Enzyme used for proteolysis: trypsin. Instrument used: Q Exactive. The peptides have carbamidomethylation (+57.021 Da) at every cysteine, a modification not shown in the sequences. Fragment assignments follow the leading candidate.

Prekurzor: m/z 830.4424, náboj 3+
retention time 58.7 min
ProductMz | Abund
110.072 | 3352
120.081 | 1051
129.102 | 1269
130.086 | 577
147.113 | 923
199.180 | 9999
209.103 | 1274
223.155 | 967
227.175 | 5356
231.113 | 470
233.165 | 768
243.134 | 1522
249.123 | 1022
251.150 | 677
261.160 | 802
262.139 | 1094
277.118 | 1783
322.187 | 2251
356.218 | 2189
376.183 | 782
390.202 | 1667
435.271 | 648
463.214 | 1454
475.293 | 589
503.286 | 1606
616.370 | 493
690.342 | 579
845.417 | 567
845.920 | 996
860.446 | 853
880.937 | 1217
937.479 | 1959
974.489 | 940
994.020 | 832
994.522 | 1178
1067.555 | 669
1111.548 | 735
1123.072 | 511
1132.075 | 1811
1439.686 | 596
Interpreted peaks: y1 +K 147.11, y2 +D 262.14, y3 +N 376.18, y4 +S 463.21, y6 +NL 690.34, y8 +GL 860.45, y9 +N 974.49, y10 +H 1111.55, y13 +AQE 1439.69, y15++ +HI 845.42, y16++ +A 880.94, y17++ +L 937.48, y18++ +I 994.02, y19++ +F 1067.56, y20++ +E 1132.08, b2 +II 227.18, b3 +E 356.22, b4 +F 503.29, b5 +I 616.37, y1-H2O 129.10, y1-NH3 130.09, y20-H2O++ 1123.07, a2 199.18, a4 475.29, AH internal 209.10, HI-CO internal 223.16, FI-CO internal 233.17, IE internal 243.13, EF-CO internal 249.12, HI internal 251.15, FI internal 261.16, EF internal 277.12, LAH internal 322.19, IEF internal 390.20, ILAH internal 435.27, H immonium 110.07, F immonium 120.08, y15++ M+1 845.92, y18++ M+1 994.52
Top candidate: IIEFILAHIAQEHNGLNLSNDK [high]
Mass error: -0.8 ppm | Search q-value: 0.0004 | Measured neutral mass: 2488.305 Da | Residues the ladder does not order: H8-I9, A10-E12, G15-L16, N17-L18